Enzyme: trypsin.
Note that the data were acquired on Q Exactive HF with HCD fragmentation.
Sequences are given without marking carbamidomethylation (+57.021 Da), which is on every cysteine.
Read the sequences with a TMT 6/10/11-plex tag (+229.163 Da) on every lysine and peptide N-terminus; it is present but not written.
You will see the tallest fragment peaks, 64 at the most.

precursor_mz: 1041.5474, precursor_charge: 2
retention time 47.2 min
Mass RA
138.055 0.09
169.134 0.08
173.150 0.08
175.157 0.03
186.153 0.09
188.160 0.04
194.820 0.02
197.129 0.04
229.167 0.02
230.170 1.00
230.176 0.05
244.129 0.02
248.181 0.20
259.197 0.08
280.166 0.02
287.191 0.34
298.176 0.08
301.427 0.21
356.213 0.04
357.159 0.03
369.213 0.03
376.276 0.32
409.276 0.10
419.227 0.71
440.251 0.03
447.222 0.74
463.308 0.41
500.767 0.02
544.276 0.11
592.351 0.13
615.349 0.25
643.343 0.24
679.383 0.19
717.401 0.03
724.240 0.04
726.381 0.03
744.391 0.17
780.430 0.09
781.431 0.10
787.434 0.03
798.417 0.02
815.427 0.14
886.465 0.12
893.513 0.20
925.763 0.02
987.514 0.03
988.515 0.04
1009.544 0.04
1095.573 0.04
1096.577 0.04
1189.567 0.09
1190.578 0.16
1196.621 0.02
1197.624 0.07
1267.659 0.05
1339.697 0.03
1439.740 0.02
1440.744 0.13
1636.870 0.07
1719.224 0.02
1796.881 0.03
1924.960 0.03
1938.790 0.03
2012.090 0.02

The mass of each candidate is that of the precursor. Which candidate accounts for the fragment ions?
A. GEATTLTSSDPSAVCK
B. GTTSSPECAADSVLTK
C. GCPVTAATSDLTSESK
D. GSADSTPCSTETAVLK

The peptide is GCPVTAATSDLTSESK (C). In terms of matched b and y ions, the counts are 3 for A, 2 for B, 19 for C and 2 for D.

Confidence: 0.99
Ion assignments: [(169.134, "internal PV-CO"), (197.129, "internal PV"), (230.170, "tag ion"), (244.129, "internal TAA"), (259.197, "a1+"), (280.166, "internal PVT-H2O"), (287.191, "b1+"), (298.176, "internal PVT"), (357.159, "internal CPV"), (369.213, "internal PVTA"), (376.276, "y1+"), (419.227, "a2+"), (440.251, "internal PVTAA"), (447.222, "b2+"), (463.308, "y2+"), (544.276, "b3+"), (592.351, "y3+"), (615.349, "a4+"), (643.343, "b4+"), (679.383, "y4+"), (726.381, "b5-H2O+"), (744.391, "b5+"), (780.430, "y5+"), (787.434, "a6+"), (815.427, "b6+"), (886.465, "b7+"), (893.513, "y6+"), (987.514, "b8+"), (1095.573, "y8+"), (1096.577, "y8+ isotope"), (1189.567, "b10+"), (1196.621, "y9+"), (1267.659, "y10+"), (1439.740, "y12+")]